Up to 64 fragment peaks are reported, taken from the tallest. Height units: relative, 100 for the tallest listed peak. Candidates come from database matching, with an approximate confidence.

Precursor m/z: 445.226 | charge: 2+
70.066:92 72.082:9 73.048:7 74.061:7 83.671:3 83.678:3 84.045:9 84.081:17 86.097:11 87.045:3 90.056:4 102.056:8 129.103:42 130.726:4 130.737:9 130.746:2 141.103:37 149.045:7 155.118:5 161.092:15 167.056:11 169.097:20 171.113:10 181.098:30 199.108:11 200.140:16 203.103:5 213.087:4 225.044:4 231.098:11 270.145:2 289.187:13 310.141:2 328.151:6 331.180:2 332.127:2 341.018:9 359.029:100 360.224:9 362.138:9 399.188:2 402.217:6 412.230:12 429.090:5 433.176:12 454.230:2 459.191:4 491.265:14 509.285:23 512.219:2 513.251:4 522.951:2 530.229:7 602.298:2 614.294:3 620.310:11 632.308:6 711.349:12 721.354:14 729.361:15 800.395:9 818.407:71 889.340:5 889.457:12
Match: APTEMAKAA (confidence 0.99)
Modifications: none; Bonds covered: 8 of 8
Interpreted peaks:
70.066 92 P immonium
72.082 9 unknown
73.048 7 unknown
74.061 7 T immonium
83.671 3 unknown
83.678 3 unknown
84.045 9 E-H2O immonium
84.081 17 K-NH3 immonium
86.097 11 unknown
87.045 3 unknown
90.056 4 y1
102.056 8 E immonium
129.103 42 unknown
130.726 4 unknown
130.737 9 unknown
130.746 2 unknown
141.103 37 a2
149.045 7 unknown
155.118 5 unknown
161.092 15 y2
167.056 11 unknown
169.097 20 b2
171.113 10 PT-CO internal
181.098 30 PT-H2O internal
199.108 11 PT internal
200.140 16 AK internal
203.103 5 TE-CO internal
213.087 4 TE-H2O internal
225.044 4 unknown
231.098 11 TE internal
270.145 2 b3
289.187 13 y3
310.141 2 PTE-H2O internal
328.151 6 PTE internal
331.180 2 MAK internal
332.127 2 EMA internal
341.018 9 unknown
359.029 100 unknown
360.224 9 y4
362.138 9 TEM internal
399.188 2 b4
402.217 6 MAKA internal
412.230 12 unknown
429.090 5 unknown
433.176 12 TEMA internal
454.230 2 unknown
459.191 4 PTEM internal
491.265 14 y5
509.285 23 unknown
512.219 2 b5-H2O
513.251 4 unknown
522.951 2 unknown
530.229 7 b5
602.298 2 y6-H2O
614.294 3 unknown
620.310 11 y6
632.308 6 unknown
711.349 12 b7-H2O
721.354 14 y7
729.361 15 b7
800.395 9 b8
818.407 71 y8
889.340 5 unknown
889.457 12 unknown

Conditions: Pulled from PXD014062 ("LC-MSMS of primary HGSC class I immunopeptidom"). Sample origin: Homo sapiens. Tumor homogenized in CHAPS lysis buffer; MHC class I peptides immunoprecipitated with W6/32 antibody beads, dried; nano-LC C18 56-min gradient on Q Exactive HF, data-dependent top-20 MS/MS. Conditions of this sample: material: ovarian tumor tissue; clinical group: high-grade serous ovarian carcinoma; extract: MHC class I immunoprecipitated peptides (W6/32). Digestion: none; peptides measured without protease treatment. Spectra from Q Exactive HF.